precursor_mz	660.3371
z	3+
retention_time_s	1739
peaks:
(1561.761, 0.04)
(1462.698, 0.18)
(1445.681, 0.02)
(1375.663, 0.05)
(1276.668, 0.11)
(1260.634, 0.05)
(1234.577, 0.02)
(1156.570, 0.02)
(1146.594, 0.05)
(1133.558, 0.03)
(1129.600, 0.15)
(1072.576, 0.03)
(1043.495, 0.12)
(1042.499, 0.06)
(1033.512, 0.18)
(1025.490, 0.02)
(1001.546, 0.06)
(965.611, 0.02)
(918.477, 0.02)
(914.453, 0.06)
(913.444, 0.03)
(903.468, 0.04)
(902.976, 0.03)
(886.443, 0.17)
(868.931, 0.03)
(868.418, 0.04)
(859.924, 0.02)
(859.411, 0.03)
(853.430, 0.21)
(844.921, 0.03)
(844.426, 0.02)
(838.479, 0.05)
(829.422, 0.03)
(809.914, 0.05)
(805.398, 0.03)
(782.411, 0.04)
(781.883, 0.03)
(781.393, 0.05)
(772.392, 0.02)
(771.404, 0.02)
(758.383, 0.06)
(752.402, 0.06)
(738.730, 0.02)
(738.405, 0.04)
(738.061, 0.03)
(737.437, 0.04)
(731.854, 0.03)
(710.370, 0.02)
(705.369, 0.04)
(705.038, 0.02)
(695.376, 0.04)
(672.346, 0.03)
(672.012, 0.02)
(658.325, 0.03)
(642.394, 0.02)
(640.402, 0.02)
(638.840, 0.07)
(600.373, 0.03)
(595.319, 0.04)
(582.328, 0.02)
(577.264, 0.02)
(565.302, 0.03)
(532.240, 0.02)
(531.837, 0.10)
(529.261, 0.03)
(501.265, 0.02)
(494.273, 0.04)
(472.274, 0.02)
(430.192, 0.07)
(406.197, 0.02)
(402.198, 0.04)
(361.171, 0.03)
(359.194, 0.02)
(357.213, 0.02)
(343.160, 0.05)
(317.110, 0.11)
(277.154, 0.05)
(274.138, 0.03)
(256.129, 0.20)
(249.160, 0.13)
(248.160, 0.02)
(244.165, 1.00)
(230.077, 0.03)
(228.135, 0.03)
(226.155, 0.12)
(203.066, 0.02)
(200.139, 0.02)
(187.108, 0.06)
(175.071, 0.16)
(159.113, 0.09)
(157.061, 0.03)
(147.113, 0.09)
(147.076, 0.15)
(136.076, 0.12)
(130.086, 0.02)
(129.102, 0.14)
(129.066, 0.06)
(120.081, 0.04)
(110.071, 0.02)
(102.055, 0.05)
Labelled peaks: y(1)+ +K (147.11) | y(2)+ +P (244.17) | y(3)+ +D (359.19) | y(4)+ +L (472.27) | y(5)+ +K (600.37) | y(6)+ +H (737.44) | y(7)+ +T (838.48) | y(8)+ +Y (1001.55) | y(9)+ +A (1072.58) | y(10)+ +G (1129.60) | y(10)++ (565.30) | y(11)+ +F (1276.67) | y(11)++ (638.84) | y(12)++ +L (695.38) | y(13)++ +N (752.40) | y(14)++ +D (809.91) | y(15)++ +S (853.43) | y(16)++ +V (902.98) | b(2)+ +SS (175.07) | b(3)+ +V (274.14) | b(4)+ +S (361.17) | b(16)++ (868.42) | y(1)-H2O+ (129.10) | y(1)-NH3+ (130.09) | y(2)-H2O+ (226.16) | y(15)-H2O++ (844.43) | y(15)-NH3++ (844.92) | b(2)-H2O+ (157.06) | b(3)-H2O+ (256.13) | b(4)-H2O+ (343.16) | b(16)-H2O++ (859.41) | a(2)+ (147.08) | internal-GA (129.07) | internal-SV-CO (159.11) | internal-SV (187.11) | internal-NL-CO (200.14) | internal-SD (203.07) | internal-NL (228.14) | internal-DN (230.08) | internal-SDN (317.11) | internal-KLD (357.21) | internal-SDNL (430.19) | internal-HKLD (494.27) | immonium H (110.07) | immonium F (120.08) | immonium Y (136.08)
Ranking: {"SSVSDNLFGAYTHKLDPK": 0.99}
Modifications: none; Chemical formula: C88H135N23O29; Monoisotopic mass: 1977.9796 Da; Backbone bonds with an ion: 16 of 17; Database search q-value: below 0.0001; Taxon: Akkermansia muciniphila; Order not fixed by the main ion series: none

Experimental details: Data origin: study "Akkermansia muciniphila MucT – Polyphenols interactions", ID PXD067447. Sample from Akkermansia muciniphila ATCC BAA-835. The sample: strain: MucT (ATCC BAA-835); material: cells; medium: basal medium; treatment: vehicle control; time: 21 h. Enzyme: trypsin. Acquisition details: instrument Orbitrap Exploris 480, fragmentation HCD.